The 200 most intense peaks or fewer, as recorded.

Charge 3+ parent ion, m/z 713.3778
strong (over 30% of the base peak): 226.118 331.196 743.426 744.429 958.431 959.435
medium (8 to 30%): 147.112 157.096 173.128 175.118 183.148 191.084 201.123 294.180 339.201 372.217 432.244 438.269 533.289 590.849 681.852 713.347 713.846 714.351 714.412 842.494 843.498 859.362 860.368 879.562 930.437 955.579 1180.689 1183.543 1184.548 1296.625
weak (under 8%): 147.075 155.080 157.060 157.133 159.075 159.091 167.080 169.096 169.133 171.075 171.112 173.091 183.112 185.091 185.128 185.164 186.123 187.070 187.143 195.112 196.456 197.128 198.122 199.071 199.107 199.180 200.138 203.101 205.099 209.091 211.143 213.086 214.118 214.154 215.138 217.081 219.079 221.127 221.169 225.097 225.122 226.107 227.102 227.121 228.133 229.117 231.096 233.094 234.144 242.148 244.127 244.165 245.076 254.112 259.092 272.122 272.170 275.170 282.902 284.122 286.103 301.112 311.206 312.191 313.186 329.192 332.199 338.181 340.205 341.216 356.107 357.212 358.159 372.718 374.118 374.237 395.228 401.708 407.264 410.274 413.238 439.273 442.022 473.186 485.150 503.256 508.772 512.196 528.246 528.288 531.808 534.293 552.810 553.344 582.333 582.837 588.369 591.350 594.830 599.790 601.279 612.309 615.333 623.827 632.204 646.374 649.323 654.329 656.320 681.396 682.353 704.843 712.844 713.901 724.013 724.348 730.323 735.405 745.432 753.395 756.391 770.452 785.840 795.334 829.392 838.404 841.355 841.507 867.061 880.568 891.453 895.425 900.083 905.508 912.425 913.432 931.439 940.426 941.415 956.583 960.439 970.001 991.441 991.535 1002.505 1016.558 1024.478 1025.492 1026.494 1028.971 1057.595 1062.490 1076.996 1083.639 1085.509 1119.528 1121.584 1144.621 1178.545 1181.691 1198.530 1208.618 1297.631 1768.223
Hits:
1. KVEEDEEVPQLVPITTPSK (99%)
Chemical formula: C94H156N22O34 | Backbone bonds with an ion: 15 of 18 | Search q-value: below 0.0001 | Observed mass: 2137.112 Da | Order not shown by the fragments: K1-E3, E4-D5
Annotated peaks: 147.112: y1 | 157.096: y3-H2O++ | 167.080: int PS-H2O | 169.133: int VP-CO | 171.112: int TP-CO | 185.091: int PS | 187.143: int IT-CO | 197.128: int VP | 198.122: int PQ-CO | 199.107: int TP | 201.123: int VE-CO | 203.101: int TT | 211.143: b2-NH3 | 214.154: int QL-CO | 215.138: int IT | 217.081: int ED-CO | 226.118: int PQ | 227.121: int PQ M+1 | 229.117: int VE | 231.096: int EE-CO | 234.144: y2 | 242.148: int QL | 245.076: int ED | 259.092: int EE | 294.180: int PIT-H2O | 312.191: int PIT | 313.186: y3-H2O | 331.196: y3 | 332.199: y3 M+1 | 339.201: b3-H2O | 340.205: b3-H2O M+1 | 341.216: int QLV | 356.107: int EED-H2O | 357.212: b3 | 358.159: int VEE | 372.217: y7++ | 372.718: y7++ M+1 | 374.118: int EED | 413.238: y8-NH3++ | 432.244: y4 | 438.269: int VPQL | 439.273: int VPQL M+1 | 473.186: int VEED | 528.246: b9++ | 533.289: y5 | 534.293: y5 M+1 | 582.333: y11-NH3++ | 582.837: y11-NH3++ M+1 | 590.849: y11++ | 591.350: y11++ M+1 | 601.279: b5 | 646.374: y6 | 730.323: b6 | 743.426: y7 | 744.429: y7 M+1 | 745.432: y7 M+2 | 841.355: b7-H2O | 842.494: y8 | 843.498: y8 M+1 | 859.362: b7 | 860.368: b7 M+1 | 891.453: y16++ | 930.437: a8 | 931.439: a8 M+1 | 940.426: b8-H2O | 955.579: y9 | 956.583: y9 M+1 | 958.431: b8 | 959.435: b8 M+1 | 960.439: b8 M+2 | 1083.639: y10 | 1180.689: y11 | 1181.691: y11 M+1 | 1183.543: b10 | 1184.548: b10 M+1 | 1296.625: b11 | 1297.631: b11 M+1

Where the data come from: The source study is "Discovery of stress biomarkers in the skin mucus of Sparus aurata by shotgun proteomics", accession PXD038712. Organism: Sparus aurata. Recorded for this sample: material: skin mucus; treatment: hypoxia. Proteins were proteolysed with trypsin. Source instrument: Q Exactive.